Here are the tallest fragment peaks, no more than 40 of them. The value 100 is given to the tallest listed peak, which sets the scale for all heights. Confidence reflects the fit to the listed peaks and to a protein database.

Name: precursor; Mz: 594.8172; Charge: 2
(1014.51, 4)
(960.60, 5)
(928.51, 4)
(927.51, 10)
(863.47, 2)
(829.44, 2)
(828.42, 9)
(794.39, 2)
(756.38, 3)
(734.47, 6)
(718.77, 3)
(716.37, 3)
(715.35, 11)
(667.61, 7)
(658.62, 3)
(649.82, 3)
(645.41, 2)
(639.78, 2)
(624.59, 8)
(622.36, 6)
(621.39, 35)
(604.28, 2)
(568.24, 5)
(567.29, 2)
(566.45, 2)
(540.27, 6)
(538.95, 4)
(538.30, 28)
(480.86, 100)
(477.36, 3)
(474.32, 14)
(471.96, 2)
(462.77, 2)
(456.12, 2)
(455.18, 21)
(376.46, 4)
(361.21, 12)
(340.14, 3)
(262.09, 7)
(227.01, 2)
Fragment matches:
262.09,y2 +SR
361.21,y3 +V
474.32,y4 +I
621.39,y5 +F
734.47,y6 +I
863.47,y7 +E
960.60,y8 +P
480.86,y8++
538.30,y9++ +D
455.18,b4
568.24,b5 +I
715.35,b6 +F
828.42,b7 +I
927.51,b8 +V
1014.51,b9 +S
540.27,a5
456.12,b4 isotope
622.36,y5 isotope
829.44,b7 isotope
928.51,b8 isotope
Peptide candidates:
- [Acetyl]-ADPEIFIVSR | 99%
PTMs: acetylation on the N-terminus
Elemental formula: C54H85N13O17
Calculated mass: 1187.6186 Da
Explained intensity: 83%
Species: Pelagomonas calceolata
Stretches of unproven order: none

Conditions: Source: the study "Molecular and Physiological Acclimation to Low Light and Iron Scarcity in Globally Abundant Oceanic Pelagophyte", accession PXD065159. The sample analysed here came from Pelagomonas calceolata. Conditions of this sample: strain: CCMP1756; material: cells; medium: Aquil synthetic seawater; mixed conditions: iron replete, deplete and resupply at high and low light, day and night, plus pooled reference; fraction: 9. Digestion enzyme: trypsin. These are CID spectra acquired on LTQ Orbitrap Velos. The fragment scans are low resolution (about ±0.5 m/z).